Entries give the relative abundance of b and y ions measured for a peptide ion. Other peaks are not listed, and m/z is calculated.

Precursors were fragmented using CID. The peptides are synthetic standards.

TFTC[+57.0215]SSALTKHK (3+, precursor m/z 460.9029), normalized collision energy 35
* 566.793	100 y(10)^2
* 249.123	13 b(2)
* 516.269	6 y(9)^2
* 640.327	5 y(11)^2
* 617.798	4 b(11)^2
* 626.398	2 y(5)
* 436.253	2 y(8)^2
* 284.172	2 y(2)
* 549.268	1 b(10)^2
* 513.314	1 y(4)
* 412.267	1 y(3)
* 597.234	1 b(5)
* 350.171	1 b(3)
* 313.703	1 y(5)^2
* 510.202	1 b(4)
* 147.113	1 y(1)
* 392.737	1 y(7)^2
* 755.303	1 b(7)
* 349.221	1 y(6)^2
* 871.500	1 y(8)
* 257.161	1 y(4)^2
* 969.435	1 b(9)
* 697.436	1 y(6)
* 868.387	1 b(8)
* 1097.530	1 b(10)
* 784.468	1 y(7)
* 1031.530	1 y(9)

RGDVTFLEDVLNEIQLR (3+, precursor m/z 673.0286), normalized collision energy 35
* 744.870	100 b(13)^2
* 744.906	100 y(12)^2
* 921.983	74 b(16)^2
* 865.441	69 b(15)^2
* 801.412	61 b(14)^2
* 772.431	59 y(6)
* 416.262	50 y(3)
* 529.273	45 b(5)
* 529.346	45 y(4)
* 566.785	44 b(10)^2
* 885.515	28 y(7)
* 623.327	26 b(11)^2
* 288.203	25 y(2)
* 1033.495	24 b(9)
* 1132.563	23 b(10)
* 658.388	18 y(5)
* 517.251	17 b(9)^2
* 789.425	9 b(7)
* 614.830	7 y(10)^2
* 443.261	7 y(7)^2
* 918.468	7 b(8)
* 1245.647	5 b(11)
* 459.738	5 b(8)^2
* 386.719	4 y(6)^2
* 680.349	3 b(12)^2
* 1099.611	3 y(9)
* 428.225	3 b(4)
* 676.341	2 b(6)
* 395.216	2 b(7)^2
* 492.795	2 y(8)^2
* 984.584	2 y(8)
* 550.309	1 y(9)^2
* 329.157	1 b(3)
* 795.430	1 y(13)^2
* 1228.653	1 y(10)
* 1359.690	1 b(12)
* 1488.733	1 b(13)
* 1488.806	1 y(12)
* 214.130	1 b(2)
* 902.478	1 y(15)^2
* 265.140	1 b(5)^2
* 265.176	1 y(4)^2
* 844.965	1 y(14)^2
* 208.634	1 y(3)^2
* 1341.737	1 y(11)
* 1601.817	1 b(14)
* 930.989	1 y(16)^2
* 1688.922	1 y(14)

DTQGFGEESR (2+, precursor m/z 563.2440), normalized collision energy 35
* 577.258	100 y(5)
* 781.348	91 y(7)
* 455.207	68 y(8)^2
* 549.230	36 b(5)
* 724.326	30 y(6)
* 391.177	18 y(7)^2
* 391.194	18 y(3)
* 402.162	15 b(4)
* 909.406	13 y(8)
* 520.236	12 y(4)
* 262.151	11 y(2)
* 505.731	7 y(9)^2
* 735.294	7 b(7)
* 864.337	6 b(8)
* 217.082	5 b(2)
* 345.140	5 b(3)
* 606.252	4 b(6)
* 951.369	3 b(9)
* 175.119	2 y(1)
* 362.667	1 y(6)^2
* 289.132	1 y(5)^2

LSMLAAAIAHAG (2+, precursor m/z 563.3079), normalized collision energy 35
* 525.792	100 b(11)^2
* 468.257	47 y(5)
* 681.368	40 y(8)
* 610.331	37 y(7)
* 539.294	34 y(6)
* 490.273	32 b(10)^2
* 355.172	31 y(4)
* 516.285	30 b(5)
* 658.359	29 b(7)
* 771.443	24 b(8)
* 979.539	18 b(10)
* 341.188	15 y(8)^2
* 794.452	15 y(9)
* 284.135	15 y(3)
* 842.480	15 b(9)
* 463.250	14 y(10)^2
* 587.322	12 b(6)
* 445.248	12 b(4)
* 925.492	10 y(10)
* 332.164	7 b(3)
* 1012.524	3 y(11)
* 201.123	2 b(2)
* 397.730	2 y(9)^2
* 270.150	1 y(6)^2
* 1050.576	1 b(11)
* 305.669	1 y(7)^2

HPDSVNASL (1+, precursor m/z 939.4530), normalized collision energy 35
* 802.394	100 y(8)
* 808.358	50 b(8)
* 721.326	46 b(7)
* 705.341	34 y(7)
* 536.246	11 b(5)
* 650.289	5 b(6)
* 590.314	4 y(6)
* 437.178	4 b(4)
* 350.146	2 b(3)
* 404.214	2 y(4)

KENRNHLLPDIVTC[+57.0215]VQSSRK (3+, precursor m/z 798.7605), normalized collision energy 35
* 695.361	100 y(12)^2
* 503.283	89 b(8)^2
* 965.483	81 y(8)
* 1005.559	80 b(8)
* 715.399	60 b(12)^2
* 1389.715	57 y(12)
* 609.323	50 b(10)^2
* 665.865	48 b(11)^2
* 1064.552	40 y(9)
* 765.923	37 b(13)^2
* 864.436	36 y(7)
* 446.741	32 b(7)^2
* 605.337	29 y(5)
* 589.322	24 y(10)^2
* 892.475	21 b(7)
* 432.721	21 y(7)^2
* 751.903	20 y(13)^2
* 704.405	20 y(6)
* 1177.636	19 y(10)
* 959.502	16 b(16)^2
* 477.278	13 y(4)
* 1217.639	11 b(10)
* 845.938	11 b(14)^2
* 779.391	10 b(6)
* 895.473	10 b(15)^2
* 483.245	8 y(8)^2
* 551.809	8 b(9)^2
* 390.199	6 b(6)^2
* 390.246	6 y(3)
* 642.332	6 b(5)
* 532.779	6 y(9)^2
* 1292.663	5 y(11)
* 1124.584	5 b(19)^2
* 1003.018	5 b(17)^2
* 1502.800	4 y(13)
* 1012.047	4 y(17)^2
* 646.835	4 y(11)^2
* 528.289	4 b(4)
* 876.975	4 y(15)^2
* 1133.590	4 y(19)^2
* 372.188	2 b(3)
* 1330.723	2 b(11)
* 1046.534	2 b(18)^2
* 1429.791	2 b(12)
* 258.145	2 b(2)
* 808.445	1 y(14)^2
* 933.996	1 y(16)^2
* 1102.612	1 b(9)
* 1615.884	1 y(14)
* 303.172	1 y(5)^2
* 303.214	1 y(2)
* 239.143	1 y(4)^2

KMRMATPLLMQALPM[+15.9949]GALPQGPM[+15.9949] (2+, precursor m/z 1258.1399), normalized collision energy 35
* 1485.810	100 b(13)
* 1194.092	65 y(22)^2
* 1971.041	46 b(18)
* 1030.470	45 y(10)
* 545.239	43 y(5)
* 1098.580	17 b(20)^2
* 1173.630	14 b(10)
* 1372.726	14 b(12)
* 1042.590	13 b(9)
* 1301.689	10 b(11)
* 1143.554	8 y(11)
* 658.323	8 y(6)
* 929.482	6 b(17)^2
* 929.506	6 b(8)
* 1857.957	6 b(17)
* 1175.617	5 b(22)^2
* 1796.911	5 y(17)
* 719.369	5 b(6)
* 1214.591	4 y(12)
* 1729.898	4 b(15)
* 986.024	4 b(18)^2
* 618.321	4 b(5)
* 1128.572	2 y(21)^2
* 1342.649	2 y(13)
* 786.381	2 y(8)
* 1582.863	1 b(14)
* 1897.958	1 y(18)
* 1473.690	1 y(14)
* 547.284	1 b(4)
* 893.964	1 b(16)^2
* 1786.920	1 b(16)
* 729.360	1 y(7)
* 816.422	1 b(7)
* 1968.995	1 y(19)
* 416.244	1 b(3)
* 743.409	1 b(13)^2
* 448.186	1 y(4)

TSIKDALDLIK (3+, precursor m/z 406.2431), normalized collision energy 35
* 514.821	100 y(9)^2
* 488.308	60 y(4)
* 558.337	35 y(10)^2
* 189.087	17 b(2)
* 616.330	17 b(6)
* 373.281	16 y(3)
* 394.232	15 y(7)^2
* 458.279	14 y(8)^2
* 365.211	9 b(7)^2
* 601.392	8 y(5)
* 479.266	6 b(9)^2
* 260.197	6 y(2)
* 301.200	5 y(5)^2
* 787.456	5 y(7)
* 422.724	5 b(8)^2
* 308.669	4 b(6)^2
* 244.658	4 y(4)^2
* 729.414	3 b(7)
* 147.113	3 y(1)
* 844.441	2 b(8)
* 672.429	2 y(6)
* 957.525	2 b(9)
* 545.293	2 b(5)
* 187.144	2 y(3)^2
* 302.171	1 b(3)
* 336.718	1 y(6)^2
* 273.150	1 b(5)^2
* 535.808	1 b(10)^2
* 430.266	1 b(4)
* 915.551	1 y(8)

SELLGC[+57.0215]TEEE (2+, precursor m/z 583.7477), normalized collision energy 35
* 660.302	100 b(6)
* 507.193	89 y(4)
* 724.245	57 y(6)
* 443.250	39 b(4)
* 837.329	30 y(7)
* 500.271	30 b(5)
* 1019.435	26 b(9)
* 277.103	24 y(2)
* 761.350	22 b(7)
* 330.166	20 b(3)
* 890.392	13 b(8)
* 667.224	13 y(5)
* 406.146	13 y(3)
* 217.082	6 b(2)
* 950.414	1 y(8)

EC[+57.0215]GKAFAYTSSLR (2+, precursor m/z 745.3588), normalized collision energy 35
* 1015.521	100 y(9)
* 944.484	90 y(8)
* 797.415	62 y(7)
* 680.838	52 y(12)^2
* 726.378	45 y(6)
* 563.315	29 y(5)
* 600.822	19 y(11)^2
* 1200.637	15 y(11)
* 601.761	14 b(11)^2
* 546.234	13 b(5)
* 462.267	13 y(4)
* 572.311	10 y(10)^2
* 693.302	10 b(6)
* 475.197	8 b(4)
* 375.235	5 y(3)
* 764.340	5 b(7)
* 927.403	4 b(8)
* 1143.616	4 y(10)
* 1202.515	4 b(11)
* 290.081	4 b(2)
* 347.102	3 b(3)
* 347.155	3 b(6)^2
* 1028.451	3 b(9)
* 1315.599	2 b(12)
* 658.303	2 b(12)^2
* 1115.483	2 b(10)
* 558.245	2 b(10)^2
* 288.203	2 y(2)
* 382.673	1 b(7)^2
* 399.211	1 y(7)^2
* 508.264	1 y(9)^2
* 514.729	1 b(9)^2
* 464.205	1 b(8)^2
* 1360.668	1 y(12)

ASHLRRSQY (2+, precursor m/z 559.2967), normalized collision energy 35
* 468.760	100 b(8)^2
* 404.730	27 b(7)^2
* 296.135	18 b(3)
* 709.374	16 y(5)
* 409.219	15 b(4)
* 523.778	15 y(8)^2
* 553.273	14 y(4)
* 361.214	12 b(6)^2
* 936.512	10 b(8)
* 182.081	9 y(1)
* 397.172	8 y(3)
* 411.733	7 y(6)^2
* 277.140	6 y(4)^2
* 721.422	6 b(6)
* 808.454	6 b(7)
* 565.320	4 b(5)
* 822.458	4 y(6)
* 355.191	3 y(5)^2
* 310.140	3 y(2)
* 283.164	2 b(5)^2
* 959.517	1 y(7)
* 205.113	1 b(4)^2
* 159.076	1 b(2)

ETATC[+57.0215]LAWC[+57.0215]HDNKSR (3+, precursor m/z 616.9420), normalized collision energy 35
* 723.822	100 y(11)^2
* 587.265	58 y(9)^2
* 551.746	53 y(8)^2
* 809.864	44 y(13)^2
* 774.346	42 y(12)^2
* 643.807	42 y(10)^2
* 458.706	27 y(7)^2
* 252.648	9 y(4)^2
* 378.691	7 y(6)^2
* 730.290	7 b(12)^2
* 504.289	4 y(4)
* 262.151	4 y(2)
* 563.213	4 b(5)
* 860.388	4 y(14)^2
* 390.246	2 y(3)
* 310.162	2 y(5)^2
* 916.405	2 y(7)
* 231.098	2 b(2)
* 403.182	2 b(4)
* 747.334	2 b(7)
* 756.375	1 y(6)
* 676.297	1 b(6)
* 302.135	1 b(3)
* 175.119	1 y(1)
* 837.854	1 b(14)^2
* 794.338	1 b(13)^2
* 1102.485	1 y(8)
* 933.413	1 b(8)
* 619.316	1 y(5)
* 673.269	1 b(11)^2
* 1345.530	1 b(11)
* 1230.503	1 b(10)
* 1093.444	1 b(9)
* 1173.522	1 y(9)

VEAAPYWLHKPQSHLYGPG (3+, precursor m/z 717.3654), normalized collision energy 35
* 961.489	100 y(17)^2
* 890.452	70 y(15)^2
* 925.970	17 y(16)^2
* 989.502	10 b(17)^2
* 1026.010	9 y(18)^2
* 879.460	6 b(15)^2
* 631.309	5 b(6)
* 300.155	4 b(3)
* 229.118	4 b(2)
* 955.463	3 y(9)
* 371.193	3 b(4)
* 643.320	2 y(6)
* 667.354	2 y(12)^2
* 760.394	2 y(13)^2
* 841.926	2 y(14)^2
* 542.283	2 y(10)^2
* 610.812	1 y(11)^2
* 230.114	1 y(3)
* 478.235	1 y(9)^2
* 393.177	1 y(4)
* 506.261	1 y(5)
* 1083.558	1 y(10)
* 822.918	1 b(14)^2
* 930.472	1 b(8)
* 646.843	1 b(11)^2
* 598.317	1 b(10)^2
* 1067.531	1 b(9)
* 1220.617	1 y(11)
* 1195.626	1 b(10)
* 468.245	1 b(5)
* 858.410	1 y(8)
* 730.352	1 y(7)
* 534.269	1 b(9)^2
* 754.388	1 b(13)^2
* 1333.701	1 y(12)
* 322.164	1 y(6)^2
* 1507.769	1 b(13)
* 1292.679	1 b(11)

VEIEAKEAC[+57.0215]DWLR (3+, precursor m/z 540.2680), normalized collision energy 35
* 695.843	100 y(11)^2
* 639.301	17 y(10)^2
* 229.118	12 b(2)
* 760.364	10 y(12)^2
* 574.779	8 y(9)^2
* 474.282	2 y(3)
* 589.309	2 y(4)
* 342.202	1 b(3)
* 471.245	1 b(4)
* 749.340	1 y(5)
* 475.213	1 y(7)^2
* 573.261	1 b(10)^2
* 515.747	1 b(9)^2
* 949.420	1 y(7)
* 375.174	1 y(5)^2
* 820.377	1 y(6)
* 435.732	1 b(8)^2
* 288.203	1 y(2)
* 400.213	1 b(7)^2
* 666.300	1 b(11)^2
* 870.457	1 b(8)
* 175.119	1 y(1)
* 670.377	1 b(6)
* 410.692	1 y(6)^2
* 799.420	1 b(7)
* 295.158	1 y(4)^2
* 335.692	1 b(6)^2
* 1030.487	1 b(9)
* 1148.552	1 y(9)
* 1077.515	1 y(8)
* 1331.594	1 b(11)
* 1145.514	1 b(10)